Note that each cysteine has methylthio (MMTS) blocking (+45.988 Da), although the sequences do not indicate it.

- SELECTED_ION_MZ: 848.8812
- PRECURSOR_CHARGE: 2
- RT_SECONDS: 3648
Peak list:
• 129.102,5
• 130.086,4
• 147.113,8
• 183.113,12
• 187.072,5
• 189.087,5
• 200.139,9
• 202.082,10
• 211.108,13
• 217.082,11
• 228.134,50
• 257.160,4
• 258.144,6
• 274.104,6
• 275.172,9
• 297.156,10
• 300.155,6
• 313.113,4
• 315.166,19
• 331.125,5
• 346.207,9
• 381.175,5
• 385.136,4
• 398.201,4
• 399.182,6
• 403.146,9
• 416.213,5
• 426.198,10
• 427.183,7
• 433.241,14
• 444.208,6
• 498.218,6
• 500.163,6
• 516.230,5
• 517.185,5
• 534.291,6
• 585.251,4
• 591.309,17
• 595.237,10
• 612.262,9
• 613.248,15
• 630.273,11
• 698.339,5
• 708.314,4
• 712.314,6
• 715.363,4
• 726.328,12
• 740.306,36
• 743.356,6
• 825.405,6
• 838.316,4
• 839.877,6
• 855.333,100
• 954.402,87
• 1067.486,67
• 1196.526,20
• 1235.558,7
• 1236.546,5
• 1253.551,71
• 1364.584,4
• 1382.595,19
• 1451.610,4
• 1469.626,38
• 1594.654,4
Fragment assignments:
m/z 147.11: y1
m/z 275.17: y2
m/z 346.21: y3
m/z 433.24: y4
m/z 534.29: y5
m/z 591.31: y6
m/z 740.31: y7
m/z 855.33: y8
m/z 954.40: y9
m/z 1067.49: y10
m/z 1196.53: y11
m/z 1253.55: y12
m/z 1382.60: y13
m/z 1469.63: y14
m/z 228.13: b2
m/z 315.17: b3
m/z 444.21: b4
m/z 630.27: b6
m/z 743.36: b7
m/z 129.10: y1-H2O
m/z 130.09: y1-NH3
m/z 257.16: y2-H2O
m/z 258.14: y2-NH3
m/z 416.21: y4-NH3
m/z 1364.58: y13-H2O
m/z 1451.61: y14-H2O
m/z 211.11: b2-NH3
m/z 297.16: b3-H2O
m/z 426.20: b4-H2O
m/z 427.18: b4-NH3
m/z 612.26: b6-H2O
m/z 613.25: b6-NH3
m/z 726.33: b7-NH3
m/z 825.41: b8-NH3
m/z 200.14: a2
m/z 715.36: a7
m/z 839.88: precursor-H2O++
m/z 187.07: internal-EG
m/z 189.09: internal-TS
m/z 202.08: internal-NS
m/z 217.08: internal-SE
m/z 274.10: internal-SEG
m/z 300.16: internal-GEL
m/z 313.11: internal-NSE-H2O
m/z 331.13: internal-NSE
m/z 403.15: internal-SEGE
Proposed sequence: LNSEGELVDCGTSAQK
Chance of being right: 99%
PTMs: only the fixed ones
Elemental formula: C67H113N19O28S2
Calculated monoisotopic mass: 1695.7444 Da
Precursor error: +2.0 ppm
Share of listed intensity explained: 89%
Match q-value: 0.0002
Order taken from the database: L1-N2

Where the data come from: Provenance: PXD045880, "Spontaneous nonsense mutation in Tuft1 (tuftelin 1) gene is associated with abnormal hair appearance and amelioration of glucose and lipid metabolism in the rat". The material is from Rattus norvegicus. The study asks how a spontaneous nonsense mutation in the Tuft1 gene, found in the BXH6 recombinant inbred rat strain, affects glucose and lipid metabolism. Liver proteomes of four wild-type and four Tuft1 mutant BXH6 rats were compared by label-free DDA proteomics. Conditions of this sample: strain: BXH6 recombinant inbred; material: liver; genotype: wild type. Proteolytic enzyme: trypsin. These are HCD spectra acquired on Orbitrap Exploris 480.